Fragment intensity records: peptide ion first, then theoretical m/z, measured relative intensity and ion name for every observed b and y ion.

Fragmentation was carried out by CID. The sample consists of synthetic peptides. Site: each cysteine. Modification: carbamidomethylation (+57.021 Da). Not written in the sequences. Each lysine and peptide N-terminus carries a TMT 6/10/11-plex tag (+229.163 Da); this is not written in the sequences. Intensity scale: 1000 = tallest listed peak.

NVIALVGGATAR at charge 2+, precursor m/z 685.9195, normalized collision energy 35
m/z 928.5574 (I=1000) y10
m/z 815.4734 (I=750) y9
m/z 443.2816 (I=620) b2
m/z 344.2131 (I=540) b1
m/z 740.4868 (I=530) b5
m/z 556.3656 (I=510) b3
m/z 627.4027 (I=510) b4
m/z 839.5552 (I=440) b6
m/z 1027.6259 (I=370) y11
m/z 532.2838 (I=350) y6
m/z 744.4363 (I=300) y8
m/z 631.3522 (I=290) y7
m/z 896.5767 (I=130) b7
m/z 1024.6353 (I=120) b9
m/z 953.5981 (I=110) b8
m/z 316.1797 (I=100) y7²⁺
m/z 1125.6830 (I=70) b10
m/z 475.2623 (I=50) y5
m/z 1196.7201 (I=40) b11
m/z 246.1561 (I=20) y2
m/z 347.2037 (I=20) y3
m/z 418.2408 (I=10) y4
m/z 514.3166 (I=10) y11²⁺

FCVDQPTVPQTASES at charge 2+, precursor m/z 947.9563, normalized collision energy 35
m/z 1176.5920 (I=1000) b8
m/z 719.3206 (I=920) y7
m/z 879.4232 (I=160) b5
m/z 1016.4895 (I=140) y10
m/z 751.3646 (I=20) b4
m/z 818.3890 (I=20) y8
m/z 1077.5237 (I=20) b7

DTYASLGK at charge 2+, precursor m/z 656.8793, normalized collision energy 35
m/z 633.4133 (I=1000) y4
m/z 433.2972 (I=880) y2
m/z 968.5614 (I=830) y7
m/z 345.1971 (I=730) b1
m/z 704.4504 (I=690) y5
m/z 867.5137 (I=630) y6
m/z 609.3082 (I=570) b3
m/z 680.3453 (I=550) b4
m/z 767.3773 (I=490) b5
m/z 446.2448 (I=420) b2
m/z 546.3813 (I=390) y3
m/z 880.4614 (I=300) b6
m/z 376.2757 (I=220) y1
m/z 937.4828 (I=210) b7
m/z 434.2605 (I=150) y6²⁺

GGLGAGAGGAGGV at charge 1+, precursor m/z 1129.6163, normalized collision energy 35
m/z 898.4944 (I=1000) b10
m/z 827.4573 (I=780) b9
m/z 713.4144 (I=720) b7
m/z 642.3773 (I=630) b6
m/z 955.5159 (I=620) b11
m/z 1012.5374 (I=610) b12
m/z 585.3558 (I=540) b5
m/z 770.4358 (I=490) b8
m/z 514.3187 (I=420) b4
m/z 457.2972 (I=300) b3
m/z 344.2131 (I=90) b2
m/z 673.3264 (I=70) y10
m/z 843.4319 (I=50) y12
m/z 545.2678 (I=40) y8
m/z 786.4105 (I=30) y11
m/z 616.3049 (I=20) y9
m/z 417.2092 (I=10) y6

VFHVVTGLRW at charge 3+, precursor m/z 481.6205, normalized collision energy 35
m/z 307.1866 (I=1000) b3²⁺
m/z 356.7208 (I=740) b4²⁺
m/z 632.3515 (I=710) y5
m/z 731.4199 (I=670) y6
m/z 613.3660 (I=540) b3
m/z 406.2550 (I=310) b5²⁺
m/z 531.3038 (I=190) y4
m/z 830.4883 (I=90) y7
m/z 456.7789 (I=80) b6²⁺
m/z 329.2386 (I=50) b1
m/z 619.8822 (I=40) b9²⁺
m/z 712.4344 (I=40) b4
m/z 415.7478 (I=20) y7²⁺
m/z 474.2823 (I=20) y3
m/z 366.2136 (I=10) y6²⁺
m/z 541.8316 (I=10) b8²⁺

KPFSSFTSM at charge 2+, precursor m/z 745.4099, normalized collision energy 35
m/z 627.3683 (I=1000) b7²⁺
m/z 576.8445 (I=620) b6²⁺
m/z 587.4281 (I=530) b1
m/z 670.8843 (I=500) b8²⁺
m/z 503.3103 (I=280) b5²⁺
m/z 903.3917 (I=230) y8
m/z 459.7943 (I=110) b4²⁺
m/z 1152.6818 (I=80) b6
m/z 1005.6133 (I=60) b5
m/z 485.2065 (I=40) y4
m/z 831.5493 (I=40) b3
m/z 918.5813 (I=30) b4
m/z 1253.7294 (I=30) b7
m/z 237.0903 (I=20) y2
m/z 659.2705 (I=10) y6